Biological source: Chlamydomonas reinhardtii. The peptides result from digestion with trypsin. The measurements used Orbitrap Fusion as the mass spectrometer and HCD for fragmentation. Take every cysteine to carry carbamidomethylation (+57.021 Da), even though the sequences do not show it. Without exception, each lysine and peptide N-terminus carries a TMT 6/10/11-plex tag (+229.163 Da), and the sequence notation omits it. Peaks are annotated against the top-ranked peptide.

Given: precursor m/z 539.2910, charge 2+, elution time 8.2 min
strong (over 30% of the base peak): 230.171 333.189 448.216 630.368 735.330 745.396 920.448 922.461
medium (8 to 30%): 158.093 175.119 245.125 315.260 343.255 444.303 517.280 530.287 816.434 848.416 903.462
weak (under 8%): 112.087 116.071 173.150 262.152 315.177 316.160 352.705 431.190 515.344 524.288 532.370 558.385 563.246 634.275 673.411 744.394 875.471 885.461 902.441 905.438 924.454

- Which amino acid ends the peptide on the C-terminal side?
  It is arginine (R).

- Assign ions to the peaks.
  175.119: y1 | 262.152: y2 | 333.189: y3 | 448.216: y4 | 563.246: y5 | 634.275: y6 | 735.330: y7 | 343.255: b1 | 444.303: b2 | 515.344: b3 | 630.368: b4 | 745.396: b5 | 816.434: b6 | 903.462: b7 | 158.093: y1-NH3 | 245.125: y2-NH3 | 315.177: y3-H2O | 316.160: y3-NH3 | 431.190: y4-NH3 | 885.461: b7-H2O | 315.260: a1 | 875.471: a7 | 530.287: precursor-H2O^2 | 112.087: immonium R-NH3 | 230.171: cleaved tag

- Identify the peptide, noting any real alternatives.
  * ITADDASR: secure

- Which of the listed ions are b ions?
  b1, b2, b3, b4, b5, b6 and b7.

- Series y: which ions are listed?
  y1, y2, y3, y4, y5, y6 and y7.

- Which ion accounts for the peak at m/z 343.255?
  At m/z 343.255: b1, corresponding to the first residue (I), charge 1+.